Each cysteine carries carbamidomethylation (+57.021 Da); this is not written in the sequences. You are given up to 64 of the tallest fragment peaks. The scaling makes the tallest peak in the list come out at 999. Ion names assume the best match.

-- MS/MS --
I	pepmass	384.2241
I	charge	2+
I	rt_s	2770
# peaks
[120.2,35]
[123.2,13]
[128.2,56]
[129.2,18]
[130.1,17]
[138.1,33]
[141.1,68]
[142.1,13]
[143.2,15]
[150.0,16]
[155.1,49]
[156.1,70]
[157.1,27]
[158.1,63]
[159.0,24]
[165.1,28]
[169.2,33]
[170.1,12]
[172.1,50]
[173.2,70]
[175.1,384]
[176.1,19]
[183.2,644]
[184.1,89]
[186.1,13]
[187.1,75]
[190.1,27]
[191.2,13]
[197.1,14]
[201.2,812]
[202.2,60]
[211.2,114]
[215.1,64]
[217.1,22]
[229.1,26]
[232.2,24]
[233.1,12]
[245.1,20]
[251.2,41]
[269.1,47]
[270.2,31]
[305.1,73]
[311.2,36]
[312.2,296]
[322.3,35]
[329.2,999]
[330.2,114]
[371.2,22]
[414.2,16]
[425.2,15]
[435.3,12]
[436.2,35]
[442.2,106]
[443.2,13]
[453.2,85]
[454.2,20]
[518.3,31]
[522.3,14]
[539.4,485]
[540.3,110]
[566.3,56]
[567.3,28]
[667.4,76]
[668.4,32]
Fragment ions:
158.1 → y1-NH3
175.1 → y1
201.2 → a2
211.2 → b2-H2O
215.1 → y2-NH3
229.1 → b2
232.2 → y2
311.2 → y3-H2O
312.2 → y3-NH3
329.2 → y3
442.2 → y4
443.2 → y4+i
518.3 → b5-H2O
539.4 → y5
540.3 → y5+i
Rank 1: DLPIPGR
Match confidence: 99%
Mods: none | Calculated mass: 766.4337 Da

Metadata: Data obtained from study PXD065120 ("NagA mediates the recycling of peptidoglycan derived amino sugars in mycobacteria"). Sample source (organism): Mycolicibacterium smegmatis. Protein digestion was performed with trypsin. The instrument used was Orbitrap Fusion. Low-resolution MS/MS; allow 0.5 m/z on fragment masses.